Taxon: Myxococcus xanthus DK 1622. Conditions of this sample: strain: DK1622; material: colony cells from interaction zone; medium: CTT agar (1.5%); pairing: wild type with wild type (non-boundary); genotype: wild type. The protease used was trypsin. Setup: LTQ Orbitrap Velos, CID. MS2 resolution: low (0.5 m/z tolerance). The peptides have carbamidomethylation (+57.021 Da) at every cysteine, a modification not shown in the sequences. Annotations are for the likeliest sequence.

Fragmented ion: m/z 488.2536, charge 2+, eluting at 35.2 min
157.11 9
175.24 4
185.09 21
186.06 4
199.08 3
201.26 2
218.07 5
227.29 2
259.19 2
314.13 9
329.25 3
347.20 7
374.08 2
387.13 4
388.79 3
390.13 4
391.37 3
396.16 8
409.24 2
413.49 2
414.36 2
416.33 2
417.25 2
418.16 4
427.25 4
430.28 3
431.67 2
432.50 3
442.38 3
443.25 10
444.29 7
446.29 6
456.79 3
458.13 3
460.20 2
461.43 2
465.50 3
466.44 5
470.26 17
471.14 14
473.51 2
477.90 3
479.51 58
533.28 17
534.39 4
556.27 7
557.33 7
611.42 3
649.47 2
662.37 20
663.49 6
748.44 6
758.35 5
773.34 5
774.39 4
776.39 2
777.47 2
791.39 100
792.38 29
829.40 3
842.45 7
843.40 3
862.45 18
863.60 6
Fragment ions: y2 +AK = 218.07 | y3 +E = 347.20 | y4 +V = 446.29 | y5 +S = 533.28 | y6 +E = 662.37 | y7 +E = 791.39 | y8 +A = 862.45 | b2 +LA = 185.09 | b3 +E = 314.13 | b4 +E = 443.25 | b7 +SVE = 758.35 | b8 +A = 829.40 | y3-H2O = 329.25 | y7-H2O = 773.34 | a2 = 157.11 | precursor-H2O++ = 479.51 | y5 isotope = 534.39 | y6 isotope = 663.49 | y7 isotope = 792.38 | y8 isotope = 863.60
Potential peptides:
1. LAEESVEAK: near certain
Calculated monoisotopic mass: 974.4920 Da
Error: +0.6 ppm
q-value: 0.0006
Protein: Nucleoid-associated protein MXAN_1931 (MXAN_1931, Q1DAZ8)
Organism: Myxococcus xanthus
Neutral mass: 974.493 Da
Cleavage: one end was not made by the enzyme
Stretches of unproven order: none